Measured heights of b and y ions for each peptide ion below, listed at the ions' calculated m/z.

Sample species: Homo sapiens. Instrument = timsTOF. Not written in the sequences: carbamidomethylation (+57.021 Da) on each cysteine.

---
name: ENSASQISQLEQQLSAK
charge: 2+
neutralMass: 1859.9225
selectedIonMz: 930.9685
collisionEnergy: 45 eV
moz: [218.15, 244.09, 305.18, 331.12, 418.27, 489.19, 546.32, 617.25, 674.38, 730.34, 803.43, 817.37, 916.51, 1044.57, 1058.51, 1131.60, 1244.68, 1459.78]
h: [61, 70, 63, 60, 49, 34, 31, 39, 65, 37, 39, 55, 100, 37, 25, 65, 16, 7]
ann: ["y2", "b2", "y3", "b3", "y4", "b5", "y5", "b6", "y6", "b7", "y7", "b8", "y8", "y9", "b10", "y10", "y11", "y13"]

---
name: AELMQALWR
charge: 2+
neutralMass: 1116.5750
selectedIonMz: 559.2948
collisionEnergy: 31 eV
moz: [201.09, 314.17, 361.20, 445.21, 474.28, 545.32, 573.27, 644.31, 673.38, 757.39, 804.42, 917.50]
h: [90, 57, 49, 14, 46, 55, 16, 41, 100, 24, 68, 41]
ann: ["b2", "b3", "y2", "b4", "y3", "y4", "b5", "b6", "y5", "b7", "y6", "y7"]

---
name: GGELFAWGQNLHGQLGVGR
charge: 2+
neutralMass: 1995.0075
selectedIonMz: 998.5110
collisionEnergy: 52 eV
moz: [244.09, 331.21, 357.18, 388.23, 501.31, 504.25, 575.28, 629.37, 686.39, 761.36, 818.38, 823.45, 936.54, 1050.58, 1060.48, 1235.66, 1421.74, 1492.78]
h: [100, 78, 86, 9, 43, 36, 62, 47, 71, 79, 36, 67, 58, 26, 61, 31, 21, 43]
ann: ["b3", "y3", "b4", "y4", "y5", "b5", "b6", "y6", "y7", "b7", "b8", "y8", "y9", "y10", "b10", "y12", "y13", "y14"]